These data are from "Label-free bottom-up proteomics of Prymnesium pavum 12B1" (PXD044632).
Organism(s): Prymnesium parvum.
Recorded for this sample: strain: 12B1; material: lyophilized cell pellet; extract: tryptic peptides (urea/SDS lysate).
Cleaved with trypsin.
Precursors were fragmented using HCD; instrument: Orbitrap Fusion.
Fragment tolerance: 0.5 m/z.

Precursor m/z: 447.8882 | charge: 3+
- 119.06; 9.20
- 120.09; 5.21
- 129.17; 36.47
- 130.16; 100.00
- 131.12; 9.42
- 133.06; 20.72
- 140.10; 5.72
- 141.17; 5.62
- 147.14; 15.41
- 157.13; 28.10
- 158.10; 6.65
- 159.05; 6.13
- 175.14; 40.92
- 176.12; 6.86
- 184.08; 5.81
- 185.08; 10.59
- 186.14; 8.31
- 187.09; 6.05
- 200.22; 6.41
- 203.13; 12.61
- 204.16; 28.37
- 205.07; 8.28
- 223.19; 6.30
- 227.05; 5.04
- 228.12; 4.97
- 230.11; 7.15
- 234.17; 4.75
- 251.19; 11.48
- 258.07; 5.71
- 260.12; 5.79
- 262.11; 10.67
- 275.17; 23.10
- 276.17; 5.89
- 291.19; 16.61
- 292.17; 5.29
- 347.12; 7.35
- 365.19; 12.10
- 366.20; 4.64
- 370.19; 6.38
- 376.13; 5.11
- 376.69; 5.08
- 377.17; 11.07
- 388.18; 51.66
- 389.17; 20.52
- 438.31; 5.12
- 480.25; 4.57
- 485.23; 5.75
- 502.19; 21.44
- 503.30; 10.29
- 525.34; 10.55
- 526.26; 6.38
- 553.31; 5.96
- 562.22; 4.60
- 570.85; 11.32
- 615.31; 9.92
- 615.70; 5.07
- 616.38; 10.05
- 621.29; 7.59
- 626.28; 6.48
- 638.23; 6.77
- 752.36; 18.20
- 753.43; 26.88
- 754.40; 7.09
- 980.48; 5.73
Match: TTC(cam)NLHINPSGK
Probability correct: 0.99
PTMs: carbamidomethylation on C3; Elemental formula: C55H92N18O19S; Mass error: -5.9 ppm; Share of listed intensity explained: 35%; Source protein: methionine adenosyltransferase (AB1Y20_005107, A0AB34J5M7); Position in protein: 280-291; Neutral mass: 1340.643 Da; Order not shown by the fragments: C3-L5
Fragment assignments: 129.17 (y1-H2O) | 147.14 (y1) | 175.14 (a2) | 185.08 (b2-H2O) | 203.13 (b2) | 204.16 (y2) | 291.19 (y3) | 370.19 (y4-H2O) | 377.17 (y7++) | 388.18 (y4) | 485.23 (y5-NH3) | 502.19 (y5) | 615.31 (y6) | 752.36 (y7)